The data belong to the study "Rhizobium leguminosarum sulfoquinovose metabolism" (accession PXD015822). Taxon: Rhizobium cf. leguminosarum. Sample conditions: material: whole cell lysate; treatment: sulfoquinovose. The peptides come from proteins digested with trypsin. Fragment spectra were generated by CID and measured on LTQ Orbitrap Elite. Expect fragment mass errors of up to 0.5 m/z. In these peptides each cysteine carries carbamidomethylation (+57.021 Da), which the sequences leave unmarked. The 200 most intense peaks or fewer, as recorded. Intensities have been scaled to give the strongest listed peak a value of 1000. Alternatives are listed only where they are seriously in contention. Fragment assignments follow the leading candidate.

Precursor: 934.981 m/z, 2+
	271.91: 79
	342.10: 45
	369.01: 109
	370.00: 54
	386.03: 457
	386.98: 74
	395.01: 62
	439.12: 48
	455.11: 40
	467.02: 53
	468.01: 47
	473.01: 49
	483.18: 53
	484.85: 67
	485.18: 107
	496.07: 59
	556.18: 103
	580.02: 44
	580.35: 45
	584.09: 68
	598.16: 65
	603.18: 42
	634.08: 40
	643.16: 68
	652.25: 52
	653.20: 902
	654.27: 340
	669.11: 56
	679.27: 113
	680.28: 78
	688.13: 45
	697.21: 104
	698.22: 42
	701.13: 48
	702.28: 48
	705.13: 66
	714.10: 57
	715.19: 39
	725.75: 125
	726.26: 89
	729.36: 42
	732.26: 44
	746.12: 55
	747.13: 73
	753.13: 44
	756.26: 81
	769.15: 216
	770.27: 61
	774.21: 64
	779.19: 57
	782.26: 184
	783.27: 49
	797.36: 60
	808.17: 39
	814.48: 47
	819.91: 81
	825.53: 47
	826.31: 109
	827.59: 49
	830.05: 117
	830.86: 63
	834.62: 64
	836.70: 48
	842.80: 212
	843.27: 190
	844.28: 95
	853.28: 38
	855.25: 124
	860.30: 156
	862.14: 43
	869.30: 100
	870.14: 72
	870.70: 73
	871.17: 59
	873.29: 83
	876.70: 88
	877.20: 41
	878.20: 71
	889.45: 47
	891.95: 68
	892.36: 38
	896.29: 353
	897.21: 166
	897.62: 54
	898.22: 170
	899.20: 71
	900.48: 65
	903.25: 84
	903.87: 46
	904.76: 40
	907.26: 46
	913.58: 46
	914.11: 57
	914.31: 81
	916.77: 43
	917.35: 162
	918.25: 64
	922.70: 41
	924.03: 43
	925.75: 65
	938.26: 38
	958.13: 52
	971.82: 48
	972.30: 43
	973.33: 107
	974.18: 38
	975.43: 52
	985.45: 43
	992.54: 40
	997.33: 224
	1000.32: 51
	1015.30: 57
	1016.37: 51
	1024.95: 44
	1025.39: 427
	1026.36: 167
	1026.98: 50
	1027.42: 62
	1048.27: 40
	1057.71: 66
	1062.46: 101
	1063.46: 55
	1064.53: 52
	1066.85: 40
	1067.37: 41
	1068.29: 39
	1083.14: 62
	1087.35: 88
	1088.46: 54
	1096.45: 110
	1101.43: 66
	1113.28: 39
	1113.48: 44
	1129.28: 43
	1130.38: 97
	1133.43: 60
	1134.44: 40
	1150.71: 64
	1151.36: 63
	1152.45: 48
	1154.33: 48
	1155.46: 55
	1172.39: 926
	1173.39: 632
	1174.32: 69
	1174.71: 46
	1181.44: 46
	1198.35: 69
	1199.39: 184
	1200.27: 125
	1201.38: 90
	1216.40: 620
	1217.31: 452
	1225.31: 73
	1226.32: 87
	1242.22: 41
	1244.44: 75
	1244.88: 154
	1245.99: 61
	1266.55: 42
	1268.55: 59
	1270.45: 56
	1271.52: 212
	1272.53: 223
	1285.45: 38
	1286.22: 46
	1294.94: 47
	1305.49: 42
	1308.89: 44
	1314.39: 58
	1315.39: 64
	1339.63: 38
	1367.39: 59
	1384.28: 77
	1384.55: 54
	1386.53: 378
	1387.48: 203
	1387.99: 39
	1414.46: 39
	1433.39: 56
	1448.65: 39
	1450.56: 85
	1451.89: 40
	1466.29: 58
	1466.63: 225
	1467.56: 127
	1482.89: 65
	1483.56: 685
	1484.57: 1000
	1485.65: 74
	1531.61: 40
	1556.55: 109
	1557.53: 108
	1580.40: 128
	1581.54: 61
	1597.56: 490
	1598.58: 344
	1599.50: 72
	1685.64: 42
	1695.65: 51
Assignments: y3 = 386.03; y4 = 485.18; y5 = 556.18; y6 = 653.20; y7 = 782.26; y8 = 896.29; y9 = 1025.39; y10 = 1172.39; y11 = 1271.52; y12 = 1386.53; y14 = 1556.55; y16²⁺ = 842.80; b6 = 483.18; b7 = 598.16; b8 = 697.21; b10 = 973.33; b11 = 1087.35; b12 = 1216.40; b14 = 1384.55; b15 = 1483.56; b16 = 1597.56; y3-NH3 = 369.01; y17-H2O²⁺ = 869.30; b8-H2O = 679.27; b9-H2O = 826.31; b12-NH3 = 1199.39; b15-NH3 = 1466.63; a5 = 342.10; a6 = 455.11; y3 isotope = 386.98; y6 isotope = 654.27; b8 isotope = 698.22; y7 isotope = 783.27; y8 isotope = 897.21; b10 isotope = 974.18; y9 isotope = 1026.36; b11 isotope = 1088.46; y10 isotope = 1173.39; b12-NH3 isotope = 1200.27; b12 isotope = 1217.31; y12 isotope = 1387.48; b15-NH3 isotope = 1467.56; y14 isotope = 1557.53; b16 isotope = 1598.58
Hits: {"IAGAGLDVFENEPAVNPR": 0.99}
PTMs: none
Molecular formula: C82H129N23O27
Calculated monoisotopic mass: 1867.9428 Da
Intensity explained: 49%
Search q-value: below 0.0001
Order not shown by the fragments: I1-A2, G3-A4, G5-L6, P17-R18